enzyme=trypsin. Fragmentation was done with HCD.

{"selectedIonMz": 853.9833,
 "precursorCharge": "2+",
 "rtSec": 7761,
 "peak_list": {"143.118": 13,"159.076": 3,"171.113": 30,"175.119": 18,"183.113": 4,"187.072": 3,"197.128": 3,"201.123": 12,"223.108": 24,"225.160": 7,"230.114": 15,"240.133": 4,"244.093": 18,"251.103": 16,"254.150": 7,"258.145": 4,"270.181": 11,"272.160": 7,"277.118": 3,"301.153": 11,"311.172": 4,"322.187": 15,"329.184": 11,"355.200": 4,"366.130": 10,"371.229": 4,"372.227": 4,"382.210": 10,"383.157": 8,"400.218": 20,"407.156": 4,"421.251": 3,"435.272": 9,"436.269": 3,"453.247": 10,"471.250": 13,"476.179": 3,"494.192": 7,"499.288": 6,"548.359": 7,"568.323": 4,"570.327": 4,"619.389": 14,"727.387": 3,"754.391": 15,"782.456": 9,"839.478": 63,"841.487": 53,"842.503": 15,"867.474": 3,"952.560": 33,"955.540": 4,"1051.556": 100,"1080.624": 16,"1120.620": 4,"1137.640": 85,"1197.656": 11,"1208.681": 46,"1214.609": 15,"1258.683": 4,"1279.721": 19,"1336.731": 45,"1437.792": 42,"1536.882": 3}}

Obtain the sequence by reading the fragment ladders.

The precursor at m/z 853.9833, charge 2+, has a neutral mass of 1705.952 Da.

y series, read from the C-terminus, beginning at water plus a proton (19.018):
y1 175.119: +156.101 = R
y2 322.187: +147.068 = F
y3 435.272: +113.085 = L/I
y4 548.359: +113.087 = L/I
y5 619.389: +71.030 = A
y6 782.456: +163.067 = Y
y7 839.478: +57.022 = G
y8 952.560: +113.082 = L/I
y9 1080.624: +128.064 = Q
y10 1137.640: +57.016 = G
y11 1208.681: +71.041 = A
y12 1279.721: +71.040 = A
y13 1336.731: +57.010 = G
y14 1437.792: +101.061 = T
Delta (MH+ - last y): 269.17 = possibly L/I + R

The b-ion series, read from the N-terminus, with a start of 1.007 (one proton):
b2 171.113: +170.106 = possibly A + V, or G + L/I
b3 270.181: +99.068 = V
b4 371.229: +101.048 = T
b 499.288: +128.059 = possibly Q, or A + G
b 570.327: +71.039 = A

Together the steps give (170.106 Da)VTGAAGQLGYALLFR, with each open stretch written as its mass. I and L are not distinguished.

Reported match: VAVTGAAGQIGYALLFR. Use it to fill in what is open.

- VA: calculated 170.106, observed 170.106
Peptide mass: 1705.952 Da (calculated).

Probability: 99%
Assignments:
mz,ion
143.118,a2
159.076,TG internal
171.113,b2
175.119,y1
183.113,VT-H2O internal
201.123,VT internal
230.114,TGA internal
240.133,VTG-H2O internal
254.150,AVT-H2O internal
258.145,VTG internal
270.181,b3
272.160,AVT internal
301.153,TGAA internal
322.187,y2
329.184,AVTG internal
371.229,b4
435.272,y3
499.288,b6
548.359,y4
570.327,b7
619.389,y5
782.456,y6
839.478,y7
952.560,y8
1080.624,y9
1120.620,y10-NH3
1137.640,y10
1208.681,y11
1279.721,y12
1336.731,y13
1437.792,y14
Probable second peptide in the scan: SYDQYPSIGEFFVR/2 at m/z 854.40, with b2 251.103, b3 366.130, b4 494.192, y4 568.323, y6 754.391, y7 867.474, y9 1051.556